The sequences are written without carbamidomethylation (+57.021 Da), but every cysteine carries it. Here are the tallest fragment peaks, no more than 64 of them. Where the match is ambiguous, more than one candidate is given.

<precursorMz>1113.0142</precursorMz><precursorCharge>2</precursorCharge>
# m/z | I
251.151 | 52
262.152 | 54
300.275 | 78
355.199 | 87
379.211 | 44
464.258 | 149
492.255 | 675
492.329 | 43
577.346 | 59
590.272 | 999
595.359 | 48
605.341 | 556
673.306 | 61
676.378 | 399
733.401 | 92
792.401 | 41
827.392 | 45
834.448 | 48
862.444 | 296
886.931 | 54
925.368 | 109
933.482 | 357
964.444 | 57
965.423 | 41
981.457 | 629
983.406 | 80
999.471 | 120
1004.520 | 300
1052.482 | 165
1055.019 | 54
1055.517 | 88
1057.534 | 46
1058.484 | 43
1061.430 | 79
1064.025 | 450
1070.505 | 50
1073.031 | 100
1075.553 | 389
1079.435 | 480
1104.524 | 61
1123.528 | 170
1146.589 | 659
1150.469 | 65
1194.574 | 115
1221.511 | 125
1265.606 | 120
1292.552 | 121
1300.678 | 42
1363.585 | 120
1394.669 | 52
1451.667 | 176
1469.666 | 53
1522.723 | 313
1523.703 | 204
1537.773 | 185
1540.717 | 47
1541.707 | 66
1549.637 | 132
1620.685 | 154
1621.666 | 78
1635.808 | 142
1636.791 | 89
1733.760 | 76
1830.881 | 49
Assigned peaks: y2 = 262.15, y5 = 590.27, y8 = 925.37, y10 = 1079.44, y11 = 1150.47, y12 = 1221.51, y13 = 1292.55, y14 = 1363.59, y16 = 1549.64, y17 = 1620.69, y18 = 1733.76, b4 = 355.20, b5 = 492.26, b6 = 605.34, b7 = 676.38, b8 = 733.40, b9 = 862.44, b10 = 933.48, b11 = 1004.52, b12 = 1075.55, b13 = 1146.59, b15 = 1300.68, y6-H3PO4 = 673.31, y8-H3PO4 = 827.39, y10-H3PO4 = 981.46, y10-H2O = 1061.43, y12-H3PO4 = 1123.53, y13-H3PO4 = 1194.57, y14-H3PO4 = 1265.61, y16-H3PO4 = 1451.67, y17-H3PO4 = 1522.72, y18-H3PO4 = 1635.81, y19-H3PO4(2+) = 886.93, b12-H2O = 1057.53, b18-H3PO4 = 1537.77, a6 = 577.35, a9 = 834.45, p-H3PO4(2+) = 1064.03, int(HL) = 251.15, int(ALGH) = 379.21
Peptide call: [+42.0106]-AALGHLAGEAAAAPGPGT[+79.9663]PCASR, very strong
Mods: acetylation on the N-terminus and phosphorylation on T18
Molecular formula: C90H146N29O33PS
Calculated monoisotopic mass: 2224.0096 Da
Cleavages seen: 13 of 22
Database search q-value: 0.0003
Protein's organism: Homo sapiens
Measured neutral mass: 2224.014 Da
Residues whose order the peaks leave open: A1-G4, P14-G15, P16-T18, P19-A21, S22-R23

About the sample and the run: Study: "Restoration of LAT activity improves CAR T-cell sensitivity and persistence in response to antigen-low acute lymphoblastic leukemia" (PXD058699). The sample was prepared from Homo sapiens. Proteolysis was carried out with trypsin. These are HCD spectra acquired on Q Exactive HF-X.